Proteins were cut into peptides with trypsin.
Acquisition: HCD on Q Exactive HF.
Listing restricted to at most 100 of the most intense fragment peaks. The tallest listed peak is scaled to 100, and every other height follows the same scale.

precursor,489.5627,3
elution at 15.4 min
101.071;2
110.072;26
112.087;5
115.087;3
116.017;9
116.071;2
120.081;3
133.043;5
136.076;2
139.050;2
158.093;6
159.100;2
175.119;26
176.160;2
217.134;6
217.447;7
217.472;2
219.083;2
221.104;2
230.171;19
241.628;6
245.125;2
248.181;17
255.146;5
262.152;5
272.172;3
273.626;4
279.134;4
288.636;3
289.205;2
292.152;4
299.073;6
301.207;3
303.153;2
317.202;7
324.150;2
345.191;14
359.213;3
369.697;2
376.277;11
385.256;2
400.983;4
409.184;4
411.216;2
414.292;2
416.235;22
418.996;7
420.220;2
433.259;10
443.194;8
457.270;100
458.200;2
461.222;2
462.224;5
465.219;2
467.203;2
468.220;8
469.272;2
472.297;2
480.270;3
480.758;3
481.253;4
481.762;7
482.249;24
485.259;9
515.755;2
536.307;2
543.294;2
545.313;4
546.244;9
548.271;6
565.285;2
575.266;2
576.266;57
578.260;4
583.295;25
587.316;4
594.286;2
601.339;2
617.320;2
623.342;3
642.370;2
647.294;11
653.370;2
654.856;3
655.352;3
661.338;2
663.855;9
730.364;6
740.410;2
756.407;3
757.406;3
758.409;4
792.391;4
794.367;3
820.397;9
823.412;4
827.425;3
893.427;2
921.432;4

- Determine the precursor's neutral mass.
  Multiplying (m/z − 1.00728) by 3 gives a neutral mass of 1465.666 Da.

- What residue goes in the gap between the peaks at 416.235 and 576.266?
  Gap of 160.031 observed, consistent with residue mass 160.031 for cysteine (C) with carbamidomethylation.

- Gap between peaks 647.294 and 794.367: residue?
  The spacing comes out at 147.073. That corresponds to phenylalanine (F), residue mass 147.068.

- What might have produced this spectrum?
    [TMT6plex]-ADC[Carbamidomethyl]PFTHM[Oxidation]SR | 99%

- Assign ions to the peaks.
  110.072 (imm(H)), 112.087 (imm(R-NH3)), 120.081 (imm(F)), 133.043 (imm(C(cam))), 158.093 (y1-NH3), 175.119 (y1), 230.171 (whole tag), 241.628 (y4-CH4SO^2), 245.125 (y2-NH3), 262.152 (y2), 273.626 (y4^2), 292.152 (y5-CH4SO^2), 301.207 (b1), 324.150 (y5^2), 345.191 (y3-CH4SO), 409.184 (y3), 416.235 (b2), 482.249 (y4-CH4SO), 546.244 (y4), 548.271 (a3), 576.266 (b3), 583.295 (y5-CH4SO), 647.294 (y5), 730.364 (y6-CH4SO), 794.367 (y6), 921.432 (b6)

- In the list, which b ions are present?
  b1, b2, b3 and b6.

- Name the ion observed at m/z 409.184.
  m/z 409.184: y3, the last 3 residues (MSR), charge 1+.

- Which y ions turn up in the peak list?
  y1, y2, y3, y4, y5 and y6.

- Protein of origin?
  Zinc finger CCCH domain-containing protein 14 (Zc3h14, Q7TMD5), residues 650 to 659; it is shared, with other genes numbering 2.